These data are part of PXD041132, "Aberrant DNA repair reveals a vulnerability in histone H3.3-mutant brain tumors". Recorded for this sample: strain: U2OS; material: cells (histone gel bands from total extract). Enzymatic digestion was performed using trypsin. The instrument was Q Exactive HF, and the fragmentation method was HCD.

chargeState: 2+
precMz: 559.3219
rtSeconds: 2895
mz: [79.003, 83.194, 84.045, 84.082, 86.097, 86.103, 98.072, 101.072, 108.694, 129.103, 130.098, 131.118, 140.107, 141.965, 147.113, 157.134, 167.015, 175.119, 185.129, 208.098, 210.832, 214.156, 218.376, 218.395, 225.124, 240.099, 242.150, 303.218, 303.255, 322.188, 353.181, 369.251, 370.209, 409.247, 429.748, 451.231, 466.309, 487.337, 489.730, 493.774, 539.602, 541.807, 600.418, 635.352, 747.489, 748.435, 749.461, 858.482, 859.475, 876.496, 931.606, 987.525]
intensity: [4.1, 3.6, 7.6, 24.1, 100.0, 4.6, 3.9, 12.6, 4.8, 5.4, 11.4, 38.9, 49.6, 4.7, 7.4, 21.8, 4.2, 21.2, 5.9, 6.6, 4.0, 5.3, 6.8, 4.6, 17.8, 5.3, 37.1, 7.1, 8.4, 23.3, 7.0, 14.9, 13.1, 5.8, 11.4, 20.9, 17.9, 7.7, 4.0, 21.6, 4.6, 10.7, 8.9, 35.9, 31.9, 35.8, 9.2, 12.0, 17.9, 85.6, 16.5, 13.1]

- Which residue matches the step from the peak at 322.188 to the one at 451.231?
  The separation is 129.043, consistent with glutamate (E) at residue mass 129.043.

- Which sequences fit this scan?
  LQQLK[Propionyl]EFR
Confidence: 90%
Competing matches: -

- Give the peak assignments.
  immonium E-H2O = 84.045, immonium L/I = 86.097, immonium Q = 101.072, y1 = 175.119, a2 = 214.156, b2-NH3 = 225.124, b2 = 242.150, y2 = 322.188, b3-NH3 = 353.181, b3 = 370.209, y6-H2O++ = 429.748, y3 = 451.231, y7-H2O++ = 493.774, y4 = 635.352, y5 = 748.435, y6-H2O = 858.482, y6-NH3 = 859.475, y6 = 876.496, y7-NH3 = 987.525

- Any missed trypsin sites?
  There are none.

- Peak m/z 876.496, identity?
  m/z 876.496 represents y6, namely the last 6 residues (QLKEFR), charge 1+.

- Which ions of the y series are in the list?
  y1, y2, y3, y4, y5 and y6.